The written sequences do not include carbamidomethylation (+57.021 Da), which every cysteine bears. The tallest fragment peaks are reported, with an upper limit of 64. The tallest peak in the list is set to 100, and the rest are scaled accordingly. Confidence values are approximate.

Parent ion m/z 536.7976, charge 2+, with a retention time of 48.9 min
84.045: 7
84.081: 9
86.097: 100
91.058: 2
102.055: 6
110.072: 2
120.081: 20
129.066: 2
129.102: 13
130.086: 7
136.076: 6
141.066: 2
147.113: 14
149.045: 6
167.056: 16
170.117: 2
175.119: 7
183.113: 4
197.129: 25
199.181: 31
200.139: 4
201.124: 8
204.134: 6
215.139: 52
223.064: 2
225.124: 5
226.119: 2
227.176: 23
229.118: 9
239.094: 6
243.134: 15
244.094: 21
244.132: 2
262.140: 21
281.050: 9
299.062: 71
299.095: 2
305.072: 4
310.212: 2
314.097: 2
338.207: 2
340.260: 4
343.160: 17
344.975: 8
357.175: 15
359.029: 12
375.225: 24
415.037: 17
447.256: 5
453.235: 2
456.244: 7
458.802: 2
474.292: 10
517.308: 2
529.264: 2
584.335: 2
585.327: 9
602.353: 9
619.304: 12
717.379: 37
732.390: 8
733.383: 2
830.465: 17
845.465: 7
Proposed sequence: ELIDQVLDK
Est. probability: 99%
Mods: none
Chemical formula: C47H81N11O17
Calculated monoisotopic mass: 1071.5812 Da
Explained intensity: 63%
Backbone bonds with an ion: 7 of 8
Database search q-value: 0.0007
Protein match: Tubulin alpha chain (SMACR_08161, A0A8S8ZBB6)
Position in protein: 22-30
What each peak is: 84.045 is immonium E-H2O | 84.081 is immonium K-NH3 | 86.097 is immonium L/I | 102.055 is a1 | 129.102 is y1-H2O | 130.086 is y1-NH3 | 147.113 is y1 | 199.181 is int LI-CO | 201.124 is int ID-CO | 215.139 is a2 | 225.124 is b2-H2O | 227.176 is int LI | 229.118 is int ID | 243.134 is b2 | 244.094 is int DQ | 244.132 is y2-H2O | 262.140 is y2 | 338.207 is b3-H2O | 343.160 is int DQV | 357.175 is int IDQ | 375.225 is y3 | 453.235 is b4-H2O | 456.244 is int IDQV | 474.292 is y4 | 584.335 is y5-H2O | 585.327 is y5-NH3 | 602.353 is y5 | 717.379 is y6 | 830.465 is y7

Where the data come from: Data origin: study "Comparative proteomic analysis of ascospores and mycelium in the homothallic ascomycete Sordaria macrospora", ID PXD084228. Organism: Sordaria macrospora. The sample: genotype: wild type; medium: SWG medium. Peptides were generated by digestion with trypsin. Measured on Q Exactive HF (HCD).